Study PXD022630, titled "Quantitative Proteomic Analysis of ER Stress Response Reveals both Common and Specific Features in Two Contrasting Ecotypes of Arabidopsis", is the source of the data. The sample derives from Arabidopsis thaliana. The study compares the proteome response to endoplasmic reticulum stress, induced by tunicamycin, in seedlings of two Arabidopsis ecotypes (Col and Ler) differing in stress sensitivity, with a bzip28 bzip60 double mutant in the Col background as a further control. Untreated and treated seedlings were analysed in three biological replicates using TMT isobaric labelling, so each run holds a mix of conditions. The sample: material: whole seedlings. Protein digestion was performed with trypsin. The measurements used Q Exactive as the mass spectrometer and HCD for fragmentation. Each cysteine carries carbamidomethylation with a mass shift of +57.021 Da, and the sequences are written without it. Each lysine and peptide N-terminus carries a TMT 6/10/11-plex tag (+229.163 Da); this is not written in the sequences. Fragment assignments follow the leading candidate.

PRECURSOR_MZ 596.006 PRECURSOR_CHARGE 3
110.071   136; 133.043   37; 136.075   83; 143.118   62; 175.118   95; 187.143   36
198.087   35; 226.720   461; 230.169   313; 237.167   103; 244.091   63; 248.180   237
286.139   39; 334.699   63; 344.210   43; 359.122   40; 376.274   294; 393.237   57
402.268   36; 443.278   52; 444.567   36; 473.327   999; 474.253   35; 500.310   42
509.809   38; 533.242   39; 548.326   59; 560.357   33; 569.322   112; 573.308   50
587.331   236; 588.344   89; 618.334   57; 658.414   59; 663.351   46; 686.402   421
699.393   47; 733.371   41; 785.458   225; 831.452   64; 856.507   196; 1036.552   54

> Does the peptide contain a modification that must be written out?
The answer is no.

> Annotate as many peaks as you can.
y1: 376.27
y2: 473.33
y2^2+: 237.17
y3: 588.34
y5: 831.45
b1: 344.21
b2: 443.28
b3: 500.31
b4: 587.33
b5: 686.40
b6: 785.46
b7: 856.51
y4-NH3: 699.39
b4-H2O: 569.32
a5: 658.41
DQ internal: 244.09
AVD internal: 286.14
DQD internal: 359.12
whole tag: 230.17

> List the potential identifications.
- NVGSVVAVDQDPK, probability 99%

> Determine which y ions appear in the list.
y1, y2, y3 and y5.

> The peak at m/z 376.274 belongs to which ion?
The m/z 376.274 peak is y1, meaning the last residue (K), charge 1+.